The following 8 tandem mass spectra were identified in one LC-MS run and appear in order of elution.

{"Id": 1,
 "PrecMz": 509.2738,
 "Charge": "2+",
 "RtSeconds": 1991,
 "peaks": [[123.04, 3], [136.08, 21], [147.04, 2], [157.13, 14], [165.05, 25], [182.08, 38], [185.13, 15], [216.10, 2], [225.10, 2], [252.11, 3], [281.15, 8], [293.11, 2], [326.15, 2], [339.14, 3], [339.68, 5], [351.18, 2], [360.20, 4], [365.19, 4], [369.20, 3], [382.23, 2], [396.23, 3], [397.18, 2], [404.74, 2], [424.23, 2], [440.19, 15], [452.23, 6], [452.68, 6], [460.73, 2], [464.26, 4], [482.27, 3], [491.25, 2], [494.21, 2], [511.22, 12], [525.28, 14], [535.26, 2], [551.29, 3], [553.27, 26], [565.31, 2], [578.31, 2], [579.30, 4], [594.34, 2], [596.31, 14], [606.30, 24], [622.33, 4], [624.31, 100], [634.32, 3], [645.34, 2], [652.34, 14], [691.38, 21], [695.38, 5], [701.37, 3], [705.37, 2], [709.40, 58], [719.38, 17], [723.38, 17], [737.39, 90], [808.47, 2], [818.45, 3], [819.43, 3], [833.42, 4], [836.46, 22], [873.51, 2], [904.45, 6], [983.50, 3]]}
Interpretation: IATSHNIVY (prob. 99%)
Labelled peaks: 136.08: imm. Y | 157.13: a2 | 182.08: y1 | 185.13: b2 | 225.10: internal-SH | 252.11: internal-HN | 281.15: y2 | 326.15: internal-TSH | 339.14: internal-SHN | 360.20: b7-H2O^2+ | 365.19: internal-HNI | 369.20: b7^2+ | 397.18: internal-ATSH | 440.19: internal-TSHN | 452.23: internal-SHNI | 464.26: internal-HNIV | 491.25: y4-NH3 | 596.31: a6 | 606.30: b6-H2O | 624.31: b6 | 645.34: y5 | 709.40: a7 | 719.38: b7-H2O | 737.39: b7 | 808.47: a8 | 818.45: b8-H2O | 819.43: b8-NH3 | 833.42: y7 | 836.46: b8 | 904.45: y8

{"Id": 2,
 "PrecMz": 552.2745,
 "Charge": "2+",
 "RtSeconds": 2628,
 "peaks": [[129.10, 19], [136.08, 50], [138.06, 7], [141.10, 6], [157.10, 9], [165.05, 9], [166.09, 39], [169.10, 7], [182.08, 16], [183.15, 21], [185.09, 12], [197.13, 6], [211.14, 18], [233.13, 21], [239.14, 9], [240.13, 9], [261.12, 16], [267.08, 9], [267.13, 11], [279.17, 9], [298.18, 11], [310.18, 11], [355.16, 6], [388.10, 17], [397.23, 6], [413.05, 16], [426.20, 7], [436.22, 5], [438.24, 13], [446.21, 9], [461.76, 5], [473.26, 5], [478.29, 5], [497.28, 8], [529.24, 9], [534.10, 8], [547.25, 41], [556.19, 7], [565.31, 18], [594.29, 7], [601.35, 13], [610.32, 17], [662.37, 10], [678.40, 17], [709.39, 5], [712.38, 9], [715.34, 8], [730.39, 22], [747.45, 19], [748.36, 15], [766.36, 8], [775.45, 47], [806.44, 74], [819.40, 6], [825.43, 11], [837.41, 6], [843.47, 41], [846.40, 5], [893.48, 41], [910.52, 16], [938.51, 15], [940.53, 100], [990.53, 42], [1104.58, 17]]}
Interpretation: APAPQEATATF (prob. 90%)
Labelled peaks: 141.10: a2 | 166.09: y1 | 169.10: b2 | 240.13: b3 | 267.13: y2 | 594.29: b6 | 748.36: b8-H2O | 819.40: b9-H2O | 837.41: b9 | 846.40: y8-H2O
Likely also present: LPSPVTAQKY (2+, m/z 552.31): 182.08: y1 | 211.14: b2 | 298.18: b3 | 310.18: y2 | 438.24: y3 | 610.32: y5 | 709.39: y6 | 806.44: y7 | 893.48: y8

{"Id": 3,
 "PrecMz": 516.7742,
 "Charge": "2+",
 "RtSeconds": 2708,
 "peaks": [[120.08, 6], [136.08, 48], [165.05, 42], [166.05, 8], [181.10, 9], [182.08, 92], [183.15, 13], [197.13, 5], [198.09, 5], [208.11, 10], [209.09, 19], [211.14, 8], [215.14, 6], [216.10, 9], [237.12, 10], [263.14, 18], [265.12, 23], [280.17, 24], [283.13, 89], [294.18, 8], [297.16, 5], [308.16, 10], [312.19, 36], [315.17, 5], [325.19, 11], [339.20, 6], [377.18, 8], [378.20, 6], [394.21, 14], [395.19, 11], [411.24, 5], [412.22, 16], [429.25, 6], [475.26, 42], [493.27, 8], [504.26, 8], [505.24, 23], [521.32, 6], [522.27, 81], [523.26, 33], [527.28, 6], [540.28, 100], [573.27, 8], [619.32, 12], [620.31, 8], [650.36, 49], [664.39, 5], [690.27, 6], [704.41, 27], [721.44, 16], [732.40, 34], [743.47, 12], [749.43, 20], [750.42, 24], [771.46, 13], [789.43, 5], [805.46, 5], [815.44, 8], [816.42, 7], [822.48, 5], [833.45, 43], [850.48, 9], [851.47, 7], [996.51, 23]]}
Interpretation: QPVSQPLTY (prob. 99%)
Labelled peaks: 136.08: imm. Y | 182.08: y1 | 183.15: internal-PL-CO | 197.13: internal-PV | 198.09: internal-SQ-H2O | 208.11: b2-H2O | 209.09: b2-NH3 | 211.14: internal-PL | 215.14: internal-LT | 216.10: internal-SQ | 265.12: y2-H2O | 283.13: y2 | 294.18: internal-PLT-H2O | 297.16: internal-VSQ-H2O | 308.16: b3-NH3 | 312.19: internal-PLT | 315.17: internal-VSQ | 325.19: b3 | 339.20: internal-QPL | 378.20: y3-H2O | 394.21: b4-H2O | 395.19: b4-NH3 | 412.22: b4 | 475.26: y4-H2O | 493.27: y4 | 522.27: b5-H2O | 523.26: b5-NH3 | 540.28: b5 | 619.32: b6-H2O | 620.31: b6-NH3 | 732.40: b7-H2O | 750.42: b7 | 833.45: b8-H2O | 851.47: b8

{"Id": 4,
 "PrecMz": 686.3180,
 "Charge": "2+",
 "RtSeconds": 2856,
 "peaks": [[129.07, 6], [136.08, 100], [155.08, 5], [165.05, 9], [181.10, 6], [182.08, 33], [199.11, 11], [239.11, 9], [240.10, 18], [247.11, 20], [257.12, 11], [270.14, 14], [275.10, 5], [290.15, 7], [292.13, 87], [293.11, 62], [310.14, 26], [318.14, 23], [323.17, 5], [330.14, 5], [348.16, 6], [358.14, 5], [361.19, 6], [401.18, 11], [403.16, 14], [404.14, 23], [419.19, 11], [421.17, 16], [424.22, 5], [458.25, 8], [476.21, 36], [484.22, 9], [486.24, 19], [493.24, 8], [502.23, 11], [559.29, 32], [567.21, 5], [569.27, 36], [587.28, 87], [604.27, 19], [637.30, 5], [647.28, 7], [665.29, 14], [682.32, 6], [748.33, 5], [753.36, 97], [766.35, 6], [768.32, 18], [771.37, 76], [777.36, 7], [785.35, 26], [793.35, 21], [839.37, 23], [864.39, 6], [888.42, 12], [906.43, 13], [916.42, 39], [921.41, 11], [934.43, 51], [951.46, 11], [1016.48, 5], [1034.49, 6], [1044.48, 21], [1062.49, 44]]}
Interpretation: TPAPGYPSYQQY (prob. 98%)
Labelled peaks: 136.08: imm. Y | 155.08: internal-PG | 181.10: b2-H2O | 182.08: y1 | 199.11: b2 | 257.12: internal-QQ | 270.14: b3 | 292.13: y2-H2O | 293.11: y2-NH3 | 310.14: y2 | 318.14: internal-PGY | 323.17: internal-PAPG | 330.14: internal-YPS-H2O | 348.16: internal-YPS | 421.17: y3-NH3 | 424.22: b5 | 476.21: internal-PSYQ | 486.24: internal-PAPGY | 502.23: internal-PGYPS | 559.29: a6 | 569.27: b6-H2O | 587.28: b6 | 604.27: internal-PSYQQ | 665.29: internal-PGYPSY | 753.36: b8-H2O | 768.32: y6-NH3 | 771.37: b8 | 785.35: y6 | 906.43: a9 | 916.42: b9-H2O | 934.43: b9 | 1034.49: a10 | 1044.48: b10-H2O | 1062.49: b10

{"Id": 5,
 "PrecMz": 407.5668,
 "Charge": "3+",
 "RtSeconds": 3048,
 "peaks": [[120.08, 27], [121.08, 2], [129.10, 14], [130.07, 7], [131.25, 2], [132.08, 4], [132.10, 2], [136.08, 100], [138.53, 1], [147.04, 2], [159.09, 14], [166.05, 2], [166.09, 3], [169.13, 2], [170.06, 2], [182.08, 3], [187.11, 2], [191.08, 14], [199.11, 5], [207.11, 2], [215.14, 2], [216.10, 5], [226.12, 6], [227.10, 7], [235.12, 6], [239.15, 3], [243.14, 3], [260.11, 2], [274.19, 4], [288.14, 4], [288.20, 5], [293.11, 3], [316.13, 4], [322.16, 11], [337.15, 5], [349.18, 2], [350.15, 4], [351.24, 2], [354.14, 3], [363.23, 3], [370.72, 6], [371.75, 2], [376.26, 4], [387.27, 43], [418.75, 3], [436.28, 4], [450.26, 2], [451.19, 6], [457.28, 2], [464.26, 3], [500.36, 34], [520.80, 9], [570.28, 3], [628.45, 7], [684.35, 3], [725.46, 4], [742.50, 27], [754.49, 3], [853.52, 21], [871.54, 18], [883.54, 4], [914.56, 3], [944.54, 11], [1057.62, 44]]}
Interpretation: YWENKIVRI (prob. 99%)
Labelled peaks: 132.10: y1 | 136.08: imm. Y | 159.09: imm. W | 243.14: internal-NK | 288.14: internal-WE-CO | 288.20: y2 | 316.13: internal-WE | 322.16: a2 | 350.15: b2 | 363.23: y6-NH3^2+ | 371.75: y6^2+ | 387.27: y3 | 436.28: y7^2+ | 451.19: a3 | 500.36: y4 | 520.80: y8-NH3^2+ | 628.45: y5 | 725.46: y6-NH3 | 742.50: y6 | 853.52: y7-H2O | 871.54: y7 | 1057.62: y8

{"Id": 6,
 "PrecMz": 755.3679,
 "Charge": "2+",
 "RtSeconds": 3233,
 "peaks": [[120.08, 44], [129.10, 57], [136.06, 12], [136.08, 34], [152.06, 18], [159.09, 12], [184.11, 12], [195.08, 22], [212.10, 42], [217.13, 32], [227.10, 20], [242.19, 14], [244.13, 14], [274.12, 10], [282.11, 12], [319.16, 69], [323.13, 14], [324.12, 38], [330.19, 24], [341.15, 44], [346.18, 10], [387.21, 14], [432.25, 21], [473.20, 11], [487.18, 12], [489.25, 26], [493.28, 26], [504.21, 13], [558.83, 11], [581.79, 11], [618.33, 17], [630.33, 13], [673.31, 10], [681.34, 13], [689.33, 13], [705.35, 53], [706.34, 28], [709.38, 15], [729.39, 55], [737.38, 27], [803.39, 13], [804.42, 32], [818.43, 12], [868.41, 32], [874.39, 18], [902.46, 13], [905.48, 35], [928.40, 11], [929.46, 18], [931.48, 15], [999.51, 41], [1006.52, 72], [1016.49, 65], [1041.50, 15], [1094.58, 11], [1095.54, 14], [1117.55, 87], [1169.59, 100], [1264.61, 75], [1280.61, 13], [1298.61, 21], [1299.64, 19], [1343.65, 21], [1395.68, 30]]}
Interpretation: NPEYTTVSWLKDG (prob. 99%)
Labelled peaks: 136.08: imm. Y | 159.09: imm. W | 184.11: a2 | 195.08: b2-NH3 | 212.10: b2 | 227.10: internal-PE | 242.19: internal-LK | 244.13: internal-KD | 274.12: internal-SW | 319.16: y3 | 323.13: b3-H2O | 324.12: b3-NH3 | 341.15: b3 | 387.21: internal-SWL | 432.25: y4 | 487.18: b4-NH3 | 504.21: b4 | 618.33: y5 | 689.33: y12-H2O^2+ | 705.35: y6 | 804.42: y7 | 874.39: b8-H2O | 905.48: y8 | 1006.52: y9 | 1169.59: y10 | 1280.61: y11-H2O | 1298.61: y11 | 1395.68: y12

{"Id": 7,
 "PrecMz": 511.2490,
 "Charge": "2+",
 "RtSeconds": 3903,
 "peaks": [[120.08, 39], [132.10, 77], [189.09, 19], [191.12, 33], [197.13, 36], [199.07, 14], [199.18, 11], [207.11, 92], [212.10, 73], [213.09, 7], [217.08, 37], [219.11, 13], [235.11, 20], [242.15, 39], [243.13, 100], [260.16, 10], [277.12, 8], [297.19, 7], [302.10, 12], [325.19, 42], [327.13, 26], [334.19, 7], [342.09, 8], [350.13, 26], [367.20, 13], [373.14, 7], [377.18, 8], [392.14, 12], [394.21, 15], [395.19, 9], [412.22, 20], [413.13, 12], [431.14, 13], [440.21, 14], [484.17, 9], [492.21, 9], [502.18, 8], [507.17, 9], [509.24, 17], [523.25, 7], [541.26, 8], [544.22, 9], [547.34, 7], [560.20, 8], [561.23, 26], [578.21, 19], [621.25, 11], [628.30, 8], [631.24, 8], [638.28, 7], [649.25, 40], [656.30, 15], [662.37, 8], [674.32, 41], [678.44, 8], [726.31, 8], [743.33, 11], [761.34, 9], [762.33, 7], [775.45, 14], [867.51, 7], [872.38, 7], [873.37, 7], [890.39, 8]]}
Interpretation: SFDPNLSEL (prob. 95%)
Labelled peaks: 132.10: y1 | 207.11: a2 | 235.11: b2 | 243.13: y2-H2O | 325.19: internal-PNL | 327.13: internal-DPN | 350.13: b3 | 412.22: internal-PNLS | 440.21: internal-DPNL | 541.26: internal-PNLSE | 561.23: b5 | 656.30: b6-H2O | 674.32: b6 | 743.33: b7-H2O | 761.34: b7 | 872.38: b8-H2O | 873.37: b8-NH3 | 890.39: b8

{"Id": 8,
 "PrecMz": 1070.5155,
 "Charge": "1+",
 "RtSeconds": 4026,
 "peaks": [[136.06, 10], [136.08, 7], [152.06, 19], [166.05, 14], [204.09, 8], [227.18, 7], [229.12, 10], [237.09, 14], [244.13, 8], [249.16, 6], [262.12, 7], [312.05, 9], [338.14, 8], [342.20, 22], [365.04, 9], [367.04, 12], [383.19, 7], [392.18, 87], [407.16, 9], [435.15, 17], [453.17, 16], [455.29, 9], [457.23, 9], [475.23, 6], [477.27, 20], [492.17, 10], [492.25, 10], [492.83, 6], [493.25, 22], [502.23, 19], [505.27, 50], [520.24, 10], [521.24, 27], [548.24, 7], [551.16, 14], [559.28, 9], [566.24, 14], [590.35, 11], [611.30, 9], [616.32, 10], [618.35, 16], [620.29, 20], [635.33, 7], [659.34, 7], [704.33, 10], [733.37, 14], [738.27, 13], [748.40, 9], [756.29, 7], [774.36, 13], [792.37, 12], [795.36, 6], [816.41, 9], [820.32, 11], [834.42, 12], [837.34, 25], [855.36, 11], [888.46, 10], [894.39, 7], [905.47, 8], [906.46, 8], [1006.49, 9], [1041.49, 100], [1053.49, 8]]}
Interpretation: IYDLLDTAM[Oxidation] (prob. 99%)
Labelled peaks: 136.08: imm. Y | 166.05: y1 | 237.09: y2 | 249.16: a2 | 338.14: y3 | 342.20: internal-DLL | 392.18: b3 | 435.15: y4-H2O | 453.17: y4 | 457.23: internal-DLLD | 477.27: a4 | 505.27: b4 | 548.24: y5-H2O | 566.24: y5 | 590.35: a5 | 618.35: b5 | 733.37: b6 | 816.41: b7-H2O | 834.42: b7 | 905.47: b8

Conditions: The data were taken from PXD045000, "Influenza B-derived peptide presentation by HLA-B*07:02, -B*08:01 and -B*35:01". Species of origin: Homo sapiens. Sample conditions: strain: C1R.B*35:01; material: B-lymphoblastoid cells; genotype: transfected with HLA-B*35:01; treatment: uninfected; extract: HLA class I peptides immunopurified with W6/32 antibody; fraction: pool 3. No protease step here; the peptides were measured undigested. Acquisition was done on Q Exactive.